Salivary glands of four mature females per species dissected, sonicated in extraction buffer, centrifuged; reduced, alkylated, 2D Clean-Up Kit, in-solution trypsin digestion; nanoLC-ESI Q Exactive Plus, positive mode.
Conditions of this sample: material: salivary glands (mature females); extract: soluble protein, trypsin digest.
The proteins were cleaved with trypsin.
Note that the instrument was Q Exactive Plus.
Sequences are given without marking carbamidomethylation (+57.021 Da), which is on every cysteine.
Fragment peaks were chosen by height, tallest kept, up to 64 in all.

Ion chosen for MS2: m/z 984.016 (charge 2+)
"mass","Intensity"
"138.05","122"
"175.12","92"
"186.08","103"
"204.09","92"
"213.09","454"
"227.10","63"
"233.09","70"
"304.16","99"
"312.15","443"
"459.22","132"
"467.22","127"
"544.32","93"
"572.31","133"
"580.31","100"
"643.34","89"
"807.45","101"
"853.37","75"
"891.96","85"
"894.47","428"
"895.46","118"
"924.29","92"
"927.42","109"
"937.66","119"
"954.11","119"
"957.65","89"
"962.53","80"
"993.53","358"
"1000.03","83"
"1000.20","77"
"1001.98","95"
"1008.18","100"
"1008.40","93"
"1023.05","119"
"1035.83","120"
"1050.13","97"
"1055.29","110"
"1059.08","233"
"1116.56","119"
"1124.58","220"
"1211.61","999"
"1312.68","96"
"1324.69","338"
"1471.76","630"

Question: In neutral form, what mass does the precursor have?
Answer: Take the m/z, subtract 1.00728, multiply what remains by 2, and you get 1966.017 Da.

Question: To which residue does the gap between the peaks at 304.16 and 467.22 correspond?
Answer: Spacing 163.06 -> tyrosine (Y), residue mass 163.06.

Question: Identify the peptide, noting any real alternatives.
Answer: IAPDVFLSMVSNLLYER (very high)

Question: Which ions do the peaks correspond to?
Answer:
175.12  y1
304.16  y2
467.22  y3
580.31  y4
894.47  y7
993.53  y8
1124.58  y9
1211.61  y10
1324.69  y11
1471.76  y12
891.96  y15²⁺
643.34  b6
213.09  internal PD
312.15  internal PDV
459.22  internal PDVF
572.31  internal PDVFL